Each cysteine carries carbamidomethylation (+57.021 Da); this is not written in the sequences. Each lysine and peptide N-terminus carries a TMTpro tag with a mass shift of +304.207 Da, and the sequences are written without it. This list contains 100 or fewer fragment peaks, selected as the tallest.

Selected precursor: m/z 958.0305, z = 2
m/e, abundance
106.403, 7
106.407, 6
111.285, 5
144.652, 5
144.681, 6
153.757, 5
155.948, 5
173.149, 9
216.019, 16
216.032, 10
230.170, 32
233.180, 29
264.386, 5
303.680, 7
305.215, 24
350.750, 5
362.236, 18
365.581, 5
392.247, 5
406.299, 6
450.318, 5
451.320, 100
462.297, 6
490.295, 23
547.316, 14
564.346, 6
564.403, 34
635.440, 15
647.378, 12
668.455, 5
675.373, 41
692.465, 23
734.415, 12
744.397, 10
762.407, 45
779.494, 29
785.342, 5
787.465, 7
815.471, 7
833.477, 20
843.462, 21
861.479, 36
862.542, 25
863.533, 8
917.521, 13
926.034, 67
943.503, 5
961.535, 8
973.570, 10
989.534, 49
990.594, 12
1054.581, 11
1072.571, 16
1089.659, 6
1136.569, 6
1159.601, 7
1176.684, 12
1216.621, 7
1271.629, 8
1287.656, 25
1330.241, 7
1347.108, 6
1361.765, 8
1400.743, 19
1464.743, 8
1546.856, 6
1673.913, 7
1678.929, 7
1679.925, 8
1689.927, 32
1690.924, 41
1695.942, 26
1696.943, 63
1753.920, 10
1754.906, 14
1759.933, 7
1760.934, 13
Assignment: GQGQSVQM[Oxidation]SGAIK (confidence 99%)
Modifications: oxidation on M8 | Elemental formula: C68[13C]14H141N19[15N]4O26S | Calculated monoisotopic mass: 1914.0490 Da | Error: -1.3 ppm | Share of listed intensity explained: 59% | Cleavages seen: 12 of 12 | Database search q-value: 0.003 | Organism: Homo sapiens | Order not fixed by the main ion series: none
What each peak is: y1+ 451.320, precursor-CH4SO++ 926.034, b7+ 989.534, b5+ 762.407, b4+ 675.373, b6+ 861.479, y2+ 564.403, y5+ 779.494, b11-CH4SO+ 1287.656, intact tag 305.215, b2+ 490.295, y4+ 692.465, b6-H2O+ 843.462, a6+ 833.477, b12-CH4SO+ 1400.743, b1+ 362.236, b8-CH4SO+ 1072.571, y3+ 635.440, b3+ 547.316, a4+ 647.378, a5+ 734.415, y7-CH4SO+ 990.594, y9-CH4SO+ 1176.684, y7+ 1054.581, b5-H2O+ 744.397, y11-CH4SO+ 1361.765, b12+ 1464.743, a7+ 961.535, b9-CH4SO+ 1159.601, b10-CH4SO+ 1216.621, y8-CH4SO+ 1089.659, a2+ 462.297, b8+ 1136.569

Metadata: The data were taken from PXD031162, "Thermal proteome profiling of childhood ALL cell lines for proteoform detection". The biological source of the sample is Homo sapiens. Proteolysis: trypsin. Acquired on Q Exactive HF with HCD.